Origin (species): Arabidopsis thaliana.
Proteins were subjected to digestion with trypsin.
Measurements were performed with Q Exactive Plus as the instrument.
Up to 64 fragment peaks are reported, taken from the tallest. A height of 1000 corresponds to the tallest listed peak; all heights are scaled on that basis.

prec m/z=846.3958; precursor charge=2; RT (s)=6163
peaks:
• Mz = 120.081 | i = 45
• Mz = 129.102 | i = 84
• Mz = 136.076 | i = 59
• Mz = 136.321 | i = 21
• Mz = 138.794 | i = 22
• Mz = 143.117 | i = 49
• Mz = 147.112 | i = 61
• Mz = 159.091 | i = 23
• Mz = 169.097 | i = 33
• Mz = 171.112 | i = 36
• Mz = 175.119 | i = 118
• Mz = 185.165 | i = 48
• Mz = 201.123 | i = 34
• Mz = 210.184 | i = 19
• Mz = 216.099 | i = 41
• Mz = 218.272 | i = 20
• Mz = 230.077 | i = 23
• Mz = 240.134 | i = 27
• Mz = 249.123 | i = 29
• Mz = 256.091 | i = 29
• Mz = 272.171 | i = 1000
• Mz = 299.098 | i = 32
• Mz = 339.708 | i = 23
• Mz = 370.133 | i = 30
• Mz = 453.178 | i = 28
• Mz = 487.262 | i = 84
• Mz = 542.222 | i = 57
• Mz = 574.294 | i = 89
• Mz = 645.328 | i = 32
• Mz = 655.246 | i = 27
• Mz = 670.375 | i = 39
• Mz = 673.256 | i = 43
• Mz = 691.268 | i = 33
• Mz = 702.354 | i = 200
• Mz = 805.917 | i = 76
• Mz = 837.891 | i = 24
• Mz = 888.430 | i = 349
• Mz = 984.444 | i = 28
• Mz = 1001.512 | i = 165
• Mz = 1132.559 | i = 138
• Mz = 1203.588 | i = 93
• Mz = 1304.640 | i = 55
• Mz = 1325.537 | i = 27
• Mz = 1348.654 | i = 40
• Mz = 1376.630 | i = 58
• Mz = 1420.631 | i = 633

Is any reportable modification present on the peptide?
No, none.

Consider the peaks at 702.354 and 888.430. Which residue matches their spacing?
Gap of 186.076 observed, consistent with residue mass 186.079 for tryptophan (W).

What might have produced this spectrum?
DGGSATAMIWGASPQSR
Reliability: 99%

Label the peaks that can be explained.
imm(W)	159.091
y1	175.119
int GSA	216.099
b3	230.077
b4-H2O	299.098
b5-H2O	370.133
y4	487.262
b7-H2O	542.222
y5	574.294
y6	645.328
b8-H2O	673.256
b8	691.268
y7	702.354
y8	888.430
y9	1001.512
y10	1132.559
y11	1203.588
y12	1304.640

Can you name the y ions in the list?
y1, y4, y5, y6, y7, y8, y9, y10, y11 and y12.

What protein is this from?
At1g80210/F18B13_28 (BRCC36A, Q8RW94), residues 41 to 57 (not unique: other genes encoding it, 2).

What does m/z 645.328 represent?
What appears at m/z 645.328 is y6, namely the last 6 residues (ASPQSR), charge 1+.

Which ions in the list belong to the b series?
b3 and b8.